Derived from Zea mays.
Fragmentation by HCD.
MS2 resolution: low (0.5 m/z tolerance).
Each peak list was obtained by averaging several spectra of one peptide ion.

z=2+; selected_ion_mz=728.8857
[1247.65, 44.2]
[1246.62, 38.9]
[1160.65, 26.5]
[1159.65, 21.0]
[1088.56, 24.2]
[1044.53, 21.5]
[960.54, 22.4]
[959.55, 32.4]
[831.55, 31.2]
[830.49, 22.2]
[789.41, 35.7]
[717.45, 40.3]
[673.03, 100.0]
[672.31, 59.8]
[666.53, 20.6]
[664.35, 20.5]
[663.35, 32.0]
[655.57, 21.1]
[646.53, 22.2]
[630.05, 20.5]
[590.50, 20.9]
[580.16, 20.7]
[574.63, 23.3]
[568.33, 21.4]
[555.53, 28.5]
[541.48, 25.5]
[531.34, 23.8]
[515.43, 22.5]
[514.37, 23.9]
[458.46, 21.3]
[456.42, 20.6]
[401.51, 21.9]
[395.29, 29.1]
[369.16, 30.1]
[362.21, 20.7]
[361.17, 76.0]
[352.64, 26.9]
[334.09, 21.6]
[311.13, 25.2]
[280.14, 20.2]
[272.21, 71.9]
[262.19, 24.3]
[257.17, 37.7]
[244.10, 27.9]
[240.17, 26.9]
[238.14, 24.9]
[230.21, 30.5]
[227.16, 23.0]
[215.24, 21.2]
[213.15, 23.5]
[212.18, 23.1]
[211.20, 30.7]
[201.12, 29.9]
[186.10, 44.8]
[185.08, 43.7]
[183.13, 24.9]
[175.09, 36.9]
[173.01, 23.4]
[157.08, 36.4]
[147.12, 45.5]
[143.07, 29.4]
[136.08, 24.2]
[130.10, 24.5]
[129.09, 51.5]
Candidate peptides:
  IPSAEEIADRIDK (99%)
Modifications: none
Chemical formula: C62H105N17O23
Calculated monoisotopic mass: 1455.7569 Da
Stretches of unproven order: A8-D9, R10-I11
Assignments: 672.31 y12++ | 129.09 y1-H2O | 147.12 y1 | 717.45 y6 | 1246.62 y11 | 959.55 y8 | 211.20 b2 | 369.16 b4 | 244.10 y2-H2O | 183.13 a2 | 262.19 y2 | 1088.56 y9 | 514.37 y4-NH3 | 531.34 y4 | 960.54 y8 isotope | 830.49 y7 | 1159.65 y10 | 280.14 b3-H2O